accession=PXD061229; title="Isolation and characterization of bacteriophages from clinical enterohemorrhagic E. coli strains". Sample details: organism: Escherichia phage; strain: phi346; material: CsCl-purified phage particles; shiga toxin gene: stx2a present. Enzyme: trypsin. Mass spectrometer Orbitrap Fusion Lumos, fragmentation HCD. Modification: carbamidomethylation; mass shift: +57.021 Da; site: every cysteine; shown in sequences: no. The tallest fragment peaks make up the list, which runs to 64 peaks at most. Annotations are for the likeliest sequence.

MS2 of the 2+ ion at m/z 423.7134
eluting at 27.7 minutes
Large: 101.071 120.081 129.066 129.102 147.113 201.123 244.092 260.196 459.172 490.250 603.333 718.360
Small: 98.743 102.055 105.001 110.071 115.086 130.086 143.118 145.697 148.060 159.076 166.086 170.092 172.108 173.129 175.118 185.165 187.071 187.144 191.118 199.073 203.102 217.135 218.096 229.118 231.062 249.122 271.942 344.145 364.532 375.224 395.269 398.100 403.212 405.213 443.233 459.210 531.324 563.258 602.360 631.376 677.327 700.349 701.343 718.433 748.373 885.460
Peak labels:
mz,ion
101.071,a(2)
129.066,b(2)
129.102,y(1)-H2O
130.086,y(1)-NH3
147.113,y(1)
159.076,int AD-CO
187.071,int AD
201.123,int DI-CO
229.118,int DI
231.062,int DD
244.092,b(3)
260.196,y(2)
344.145,int DID
375.224,y(3)
459.172,int DIDD
490.250,y(4)
603.333,y(5)
700.349,y(6)-H2O
718.360,y(6)
Proposed sequence: GADIDDLK - 0.99
Modified residues: none
Molecular formula: C35H59N9O15
Calculated monoisotopic mass: 845.4131 Da
Error: -1.0 ppm
Bonds covered: 6 of 7
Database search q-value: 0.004
Peptide ends: one end was not made by the enzyme